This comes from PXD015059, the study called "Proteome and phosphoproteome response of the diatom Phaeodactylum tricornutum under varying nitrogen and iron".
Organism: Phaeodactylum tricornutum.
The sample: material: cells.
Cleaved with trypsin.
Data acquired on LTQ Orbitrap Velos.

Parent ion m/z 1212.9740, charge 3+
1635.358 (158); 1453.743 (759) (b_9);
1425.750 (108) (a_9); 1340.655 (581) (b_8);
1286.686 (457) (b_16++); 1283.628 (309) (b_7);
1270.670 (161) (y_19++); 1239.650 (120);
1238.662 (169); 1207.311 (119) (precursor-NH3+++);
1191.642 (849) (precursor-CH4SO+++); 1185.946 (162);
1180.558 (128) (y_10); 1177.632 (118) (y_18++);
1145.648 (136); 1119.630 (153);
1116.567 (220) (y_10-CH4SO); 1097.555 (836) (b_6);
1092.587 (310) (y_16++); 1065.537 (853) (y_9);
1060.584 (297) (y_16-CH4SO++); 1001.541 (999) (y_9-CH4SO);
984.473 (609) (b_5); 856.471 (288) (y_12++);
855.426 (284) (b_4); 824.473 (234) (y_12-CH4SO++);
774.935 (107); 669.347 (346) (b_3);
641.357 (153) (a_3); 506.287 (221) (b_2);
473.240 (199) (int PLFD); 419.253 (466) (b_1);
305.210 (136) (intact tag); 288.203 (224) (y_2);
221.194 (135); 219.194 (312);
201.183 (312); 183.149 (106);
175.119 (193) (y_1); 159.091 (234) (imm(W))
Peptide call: [iTRAQ8plex]-NSYWELWGLPLFDVK[iTRAQ8plex]DPASVM[Oxidation]FELR (confidence 0.99)
PTMs: an iTRAQ 8-plex tag on the N-terminus, an iTRAQ 8-plex tag on K15 and oxidation on M21
Molecular formula: C157[13C]14H254N38[15N]2O45S
Calculated monoisotopic mass: 3635.8948 Da
Error: +1.5 ppm
Bonds covered: 14 of 24
From protein: Multifunctional fusion protein (rbcS, A0T0E2)
Position in protein: 45-69
Organism: Phaeodactylum tricornutum
Residues the ladder does not order: P10-D13, V14-K15, P17-E23